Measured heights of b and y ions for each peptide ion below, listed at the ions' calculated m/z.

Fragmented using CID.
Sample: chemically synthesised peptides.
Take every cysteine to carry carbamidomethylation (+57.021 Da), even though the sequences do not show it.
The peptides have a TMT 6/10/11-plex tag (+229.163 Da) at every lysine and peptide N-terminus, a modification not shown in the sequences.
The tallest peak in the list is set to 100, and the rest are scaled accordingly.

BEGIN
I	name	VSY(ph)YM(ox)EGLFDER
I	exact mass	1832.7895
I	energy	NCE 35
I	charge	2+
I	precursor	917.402
| M/Z | I | Annotation |
| :-: | :-: | :-: |
| 304.162 | 79 | y2 |
| 329.239 | 16 | b1 |
| 416.271 | 4 | b2 |
| 419.188 | 7 | y3 |
| 433.206 | 1 | y7^2 |
| 506.724 | 1 | y8^2 |
| 566.257 | 14 | y4 |
| 588.255 | 1 | y9^2 |
| 659.300 | 6 | b3 |
| 679.341 | 7 | y5 |
| 736.362 | 60 | y6 |
| 753.286 | 1 | y11^2 |
| 822.364 | 18 | b4 |
| 865.405 | 16 | y7 |
| 969.399 | 10 | b5 |
| 1012.440 | 5 | y8 |
| 1098.442 | 35 | b6 |
| 1155.463 | 7 | b7 |
| 1175.504 | 7 | y9 |
| 1268.547 | 24 | b8 |
| 1415.616 | 15 | b9 |
| 1418.533 | 4 | y10 |
| 1505.565 | 23 | y11 |
| 1530.642 | 100 | b10 |
| 1659.685 | 11 | b11 |
END

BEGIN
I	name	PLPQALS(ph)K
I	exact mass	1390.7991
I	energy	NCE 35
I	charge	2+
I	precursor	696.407
| M/Z | I | Annotation |
| :-: | :-: | :-: |
| 327.223 | 1 | b1 |
| 376.276 | 54 | y1 |
| 428.231 | 1 | y5^2 |
| 440.307 | 62 | b2 |
| 476.757 | 2 | y6^2 |
| 533.299 | 3 | y7^2 |
| 537.360 | 4 | b3 |
| 543.274 | 9 | y2 |
| 656.358 | 100 | y3 |
| 665.418 | 37 | b4 |
| 727.395 | 6 | y4 |
| 736.456 | 7 | b5 |
| 849.540 | 12 | b6 |
| 855.454 | 46 | y5 |
| 952.507 | 25 | y6 |
| 1016.538 | 4 | b7 |
| 1065.591 | 6 | y7 |
END

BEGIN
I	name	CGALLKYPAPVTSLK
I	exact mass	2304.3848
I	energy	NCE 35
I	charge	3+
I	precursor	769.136
| M/Z | I | Annotation |
| :-: | :-: | :-: |
| 376.276 | 17 | y1 |
| 390.201 | 3 | b1 |
| 437.284 | 2 | y6^2 |
| 447.222 | 2 | b2 |
| 489.360 | 4 | y2 |
| 518.259 | 6 | b3 |
| 521.329 | 2 | y8^2 |
| 551.346 | 54 | b6^2 |
| 576.392 | 9 | y3 |
| 602.861 | 3 | y9^2 |
| 631.344 | 9 | b4 |
| 632.878 | 100 | b7^2 |
| 677.440 | 18 | y4 |
| 681.404 | 7 | b8^2 |
| 716.923 | 53 | b9^2 |
| 744.428 | 8 | b5 |
| 776.508 | 2 | y5 |
| 781.490 | 5 | y10^2 |
| 814.984 | 12 | b11^2 |
| 838.032 | 5 | y11^2 |
| 865.507 | 7 | b12^2 |
| 873.561 | 51 | y6 |
| 894.574 | 7 | y12^2 |
| 909.023 | 3 | b13^2 |
| 930.092 | 3 | y13^2 |
| 944.598 | 12 | y7 |
| 958.603 | 13 | y14^2 |
| 965.565 | 5 | b14^2 |
| 1041.651 | 50 | y8 |
| 1101.685 | 4 | b6 |
| 1204.714 | 10 | y9 |
| 1264.749 | 5 | b7 |
| 1432.839 | 2 | b9 |
END